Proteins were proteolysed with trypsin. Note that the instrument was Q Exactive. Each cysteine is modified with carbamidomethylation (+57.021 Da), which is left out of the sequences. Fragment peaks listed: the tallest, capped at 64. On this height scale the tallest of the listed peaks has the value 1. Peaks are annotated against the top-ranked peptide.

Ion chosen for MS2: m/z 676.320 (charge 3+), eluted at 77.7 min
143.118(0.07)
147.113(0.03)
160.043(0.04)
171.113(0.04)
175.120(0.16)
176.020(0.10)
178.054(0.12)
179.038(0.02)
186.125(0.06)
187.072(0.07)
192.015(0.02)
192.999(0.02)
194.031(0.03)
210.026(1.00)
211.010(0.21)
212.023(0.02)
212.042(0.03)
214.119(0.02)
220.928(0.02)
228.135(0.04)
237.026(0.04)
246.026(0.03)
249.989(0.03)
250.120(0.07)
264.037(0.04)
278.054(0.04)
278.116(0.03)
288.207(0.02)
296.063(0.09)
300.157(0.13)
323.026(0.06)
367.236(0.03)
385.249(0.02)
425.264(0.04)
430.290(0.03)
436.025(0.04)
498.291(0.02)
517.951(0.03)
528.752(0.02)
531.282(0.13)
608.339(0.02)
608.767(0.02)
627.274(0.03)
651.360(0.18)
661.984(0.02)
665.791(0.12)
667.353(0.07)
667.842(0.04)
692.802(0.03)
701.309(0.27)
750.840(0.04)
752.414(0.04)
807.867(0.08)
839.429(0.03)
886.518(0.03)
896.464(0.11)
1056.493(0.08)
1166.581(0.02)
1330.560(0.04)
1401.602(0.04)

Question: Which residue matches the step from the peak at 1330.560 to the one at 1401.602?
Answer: The gap comes to 71.042. The residue that fits is alanine (A), residue mass 71.037.

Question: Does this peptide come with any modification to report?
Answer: Modifications to report: none.

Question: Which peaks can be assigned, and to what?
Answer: y1 = 175.120, b2 = 187.072, int. VAG = 228.135, y2 = 288.207, b3 = 300.157, y3 = 425.264, y9++ = 528.752, b6-H2O = 608.339, y10++ = 608.767, y5 = 651.360, y12++ = 665.791, y13-NH3++ = 692.802, y13++ = 701.309, y14++ = 750.840, y6 = 752.414, y15++ = 807.867, y7 = 839.429, y8 = 896.464, y9 = 1056.493, y12 = 1330.560, y13 = 1401.602

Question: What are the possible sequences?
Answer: EGLINVAGGCCGSTPEHIR
Reliability: secure